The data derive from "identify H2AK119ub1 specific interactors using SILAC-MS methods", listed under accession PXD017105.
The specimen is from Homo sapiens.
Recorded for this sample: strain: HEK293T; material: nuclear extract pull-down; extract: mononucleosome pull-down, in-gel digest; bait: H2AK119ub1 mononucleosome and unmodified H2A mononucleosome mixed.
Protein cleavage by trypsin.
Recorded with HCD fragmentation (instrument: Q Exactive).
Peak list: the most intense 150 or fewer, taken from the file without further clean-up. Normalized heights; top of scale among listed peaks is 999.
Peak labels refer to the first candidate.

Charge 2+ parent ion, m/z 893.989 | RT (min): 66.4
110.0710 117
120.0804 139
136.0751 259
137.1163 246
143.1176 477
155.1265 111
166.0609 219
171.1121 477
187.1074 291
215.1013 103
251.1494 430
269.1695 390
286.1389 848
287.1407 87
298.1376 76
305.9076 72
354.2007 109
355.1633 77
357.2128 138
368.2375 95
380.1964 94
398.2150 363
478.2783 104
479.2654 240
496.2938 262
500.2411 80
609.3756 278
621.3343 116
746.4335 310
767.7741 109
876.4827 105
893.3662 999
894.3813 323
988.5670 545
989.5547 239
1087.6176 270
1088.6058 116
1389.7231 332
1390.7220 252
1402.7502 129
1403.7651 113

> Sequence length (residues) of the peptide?
16 residues.

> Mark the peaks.
y1 +K(+8)	155.1265
y2 +N	269.1695
y3 +V	368.2375
y4 +Q	496.2938
y5 +I	609.3756
y6 +H	746.4335
y8 +IE	988.5670
y9 +V	1087.6176
y12 +DSL	1402.7502
b2 +GL	171.1121
b3 +D	286.1389
b5 +VD	500.2411
y1-H2O	137.1163
y4-NH3	479.2654
a2	143.1176
int. DV-CO	187.1074
int. DV	215.1013
int. HI	251.1494
int. HIQV	478.2783
immonium H	110.0710
b3 isotope	287.1407
y12 isotope	1403.7651

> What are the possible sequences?
GLDVDSLVIEHIQVNK(+8)
Confidence: 99%

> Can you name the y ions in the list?
y1, y2, y3, y4, y5, y6, y8, y9 and y12.

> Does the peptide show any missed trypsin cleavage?
The peptide contains none.

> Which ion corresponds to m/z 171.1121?
The ion at m/z 171.1121 is b2, corresponding to the first 2 residues (GL), charge 1+.